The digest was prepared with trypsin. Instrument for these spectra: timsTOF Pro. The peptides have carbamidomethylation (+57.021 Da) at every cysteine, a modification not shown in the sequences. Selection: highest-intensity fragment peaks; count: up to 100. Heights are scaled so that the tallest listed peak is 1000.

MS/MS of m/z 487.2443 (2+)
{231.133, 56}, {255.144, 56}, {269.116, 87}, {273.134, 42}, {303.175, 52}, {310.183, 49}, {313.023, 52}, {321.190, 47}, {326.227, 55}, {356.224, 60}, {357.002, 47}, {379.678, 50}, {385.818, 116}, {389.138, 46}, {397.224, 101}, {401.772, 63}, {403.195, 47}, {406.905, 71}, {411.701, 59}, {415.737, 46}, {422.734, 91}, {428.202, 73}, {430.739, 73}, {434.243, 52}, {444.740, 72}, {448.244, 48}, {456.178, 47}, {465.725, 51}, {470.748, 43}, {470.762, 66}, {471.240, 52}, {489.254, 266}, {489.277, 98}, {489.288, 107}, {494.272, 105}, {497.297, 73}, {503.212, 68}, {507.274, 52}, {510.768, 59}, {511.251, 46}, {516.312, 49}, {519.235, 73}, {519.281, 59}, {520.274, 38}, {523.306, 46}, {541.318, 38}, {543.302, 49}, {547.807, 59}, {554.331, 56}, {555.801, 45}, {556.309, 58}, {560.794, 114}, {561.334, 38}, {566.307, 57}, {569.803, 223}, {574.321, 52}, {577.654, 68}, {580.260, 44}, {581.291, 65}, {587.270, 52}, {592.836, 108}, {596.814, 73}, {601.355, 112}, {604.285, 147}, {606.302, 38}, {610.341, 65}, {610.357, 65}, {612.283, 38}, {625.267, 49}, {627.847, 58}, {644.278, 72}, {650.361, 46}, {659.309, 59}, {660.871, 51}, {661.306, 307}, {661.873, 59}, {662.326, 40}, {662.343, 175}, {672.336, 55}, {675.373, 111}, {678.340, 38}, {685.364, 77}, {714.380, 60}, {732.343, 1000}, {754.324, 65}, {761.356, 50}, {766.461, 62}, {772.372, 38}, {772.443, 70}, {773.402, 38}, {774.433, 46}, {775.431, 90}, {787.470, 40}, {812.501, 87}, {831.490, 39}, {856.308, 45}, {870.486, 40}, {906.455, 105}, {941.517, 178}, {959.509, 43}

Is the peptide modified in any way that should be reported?
No, there is none to report.

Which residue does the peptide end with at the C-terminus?
The residue is arginine (R).

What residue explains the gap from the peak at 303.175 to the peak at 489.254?
The step is 186.079; tryptophan (W) has residue mass 186.079 and matches it.

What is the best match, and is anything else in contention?
1) AGLAGDWAGR | 99%

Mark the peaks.
303.175 = y3, 489.254 = y4, 604.285 = y5, 644.278 = y6-NH3, 661.306 = y6, 732.343 = y7